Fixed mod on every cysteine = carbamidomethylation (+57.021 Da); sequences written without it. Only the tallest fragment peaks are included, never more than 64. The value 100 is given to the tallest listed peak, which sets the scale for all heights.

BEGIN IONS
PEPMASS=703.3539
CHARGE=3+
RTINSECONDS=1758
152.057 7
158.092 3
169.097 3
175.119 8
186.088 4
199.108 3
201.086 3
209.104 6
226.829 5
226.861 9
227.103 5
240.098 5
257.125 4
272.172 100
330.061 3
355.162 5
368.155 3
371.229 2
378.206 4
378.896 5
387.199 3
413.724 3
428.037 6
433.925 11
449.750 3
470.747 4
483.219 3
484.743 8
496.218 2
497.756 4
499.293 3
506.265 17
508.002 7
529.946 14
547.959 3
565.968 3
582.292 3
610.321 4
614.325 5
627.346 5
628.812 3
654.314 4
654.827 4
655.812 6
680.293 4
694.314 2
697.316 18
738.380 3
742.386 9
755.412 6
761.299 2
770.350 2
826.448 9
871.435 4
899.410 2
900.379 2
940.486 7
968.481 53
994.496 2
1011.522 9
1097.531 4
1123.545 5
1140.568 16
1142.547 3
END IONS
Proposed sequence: KLEQQQANAEPEQQVDPR, probability 99%
Precursor mass error: +5.0 ppm | Explained intensity: 72% | Cleavages seen: 14 of 17 | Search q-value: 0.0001 | Order not fixed by the main ion series: K1-E3, Q14-V15
Annotation: 158.092 [y(1)-NH3]; 175.119 [y(1)]; 186.088 [internal AN]; 199.108 [internal EP-CO]; 201.086 [internal AE]; 227.103 [internal EP]; 257.125 [internal QQ]; 272.172 [y(2)]; 355.162 [internal PEQ]; 371.229 [b(3)]; 378.206 [b(6)^2]; 387.199 [y(3)]; 413.724 [b(7)^2]; 470.747 [b(8)^2]; 483.219 [internal PEQQ]; 484.743 [y(8)^2]; 497.756 [b(9)-NH3^2]; 499.293 [b(4)]; 506.265 [b(9)^2]; 582.292 [internal PEQQV]; 610.321 [b(5)-NH3]; 614.325 [y(5)]; 627.346 [b(5)]; 697.316 [internal PEQQVD]; 738.380 [b(6)-NH3]; 742.386 [y(6)]; 755.412 [b(6)]; 826.448 [b(7)]; 871.435 [y(7)]; 940.486 [b(8)]; 968.481 [y(8)]; 994.496 [b(9)-NH3]; 1011.522 [b(9)]; 1097.531 [y(9)]; 1123.545 [b(10)-NH3]; 1140.568 [b(10)]

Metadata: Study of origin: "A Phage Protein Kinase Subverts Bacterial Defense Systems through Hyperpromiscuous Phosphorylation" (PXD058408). Taxonomy: Escherichia coli. Conditions of this sample: material: cells. Proteolytic enzyme: trypsin. Dissociation method: HCD.